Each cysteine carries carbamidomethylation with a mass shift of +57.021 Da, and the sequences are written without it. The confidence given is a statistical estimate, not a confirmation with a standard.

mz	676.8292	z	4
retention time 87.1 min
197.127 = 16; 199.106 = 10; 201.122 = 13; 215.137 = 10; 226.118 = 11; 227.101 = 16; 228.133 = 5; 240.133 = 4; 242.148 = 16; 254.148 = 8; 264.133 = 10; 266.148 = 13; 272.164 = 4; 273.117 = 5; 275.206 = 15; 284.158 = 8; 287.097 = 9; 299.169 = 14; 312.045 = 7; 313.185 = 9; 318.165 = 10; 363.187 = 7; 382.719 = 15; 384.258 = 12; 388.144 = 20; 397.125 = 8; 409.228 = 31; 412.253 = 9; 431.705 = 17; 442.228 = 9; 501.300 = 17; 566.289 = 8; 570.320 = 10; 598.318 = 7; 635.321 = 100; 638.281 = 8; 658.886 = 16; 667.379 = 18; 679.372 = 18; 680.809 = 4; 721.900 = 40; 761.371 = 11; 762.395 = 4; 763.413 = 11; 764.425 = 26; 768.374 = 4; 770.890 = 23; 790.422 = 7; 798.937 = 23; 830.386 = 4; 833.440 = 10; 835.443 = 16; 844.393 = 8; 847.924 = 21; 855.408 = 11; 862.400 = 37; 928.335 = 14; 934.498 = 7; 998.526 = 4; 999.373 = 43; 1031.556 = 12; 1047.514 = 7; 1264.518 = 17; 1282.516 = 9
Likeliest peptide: AAVGLTGNDIAT[Phospho]PPNKELPPS[Phospho]PEKK 0.90
Formula: C112H188N30O43P2
Calculated mass: 2703.2922 Da
Error: -1.7 ppm
Bond coverage: 8 of 24
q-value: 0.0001
Protein match: Microtubule-associated protein 4 (Map4, Q5M7W5)
Position in protein: 648-672
Neutral mass: 2703.288 Da
Order taken from the database: A1-V3, T6-G7, N8-T12, P13-L18, P19-S21, P22-E23
Fragment matches: int(AVG) 228.133, b3 242.148, int(TGN) 273.117, y2 275.206, int(GND) 287.097, b4 299.169, y7-H3PO4++ 382.719, a5 384.258, int(TGND) 388.144, b5 412.253, y7++ 431.705, y4 501.300, int(PPNKE) 566.289, b7 570.320, y6-H3PO4 667.379, int(PPNKEL) 679.372, y13-H3PO4++ 721.900, y7-H3PO4 764.425, y13++ 770.890, y7-H2O 844.393, y15-H3PO4++ 847.924, y7 862.400, y19-H3PO4++ 1047.514

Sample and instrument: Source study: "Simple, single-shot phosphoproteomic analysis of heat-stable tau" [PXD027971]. Species listed for the study: Macaca mulatta and Rattus norvegicus. Enzymatic digestion was performed using trypsin. Instrument = Q Exactive.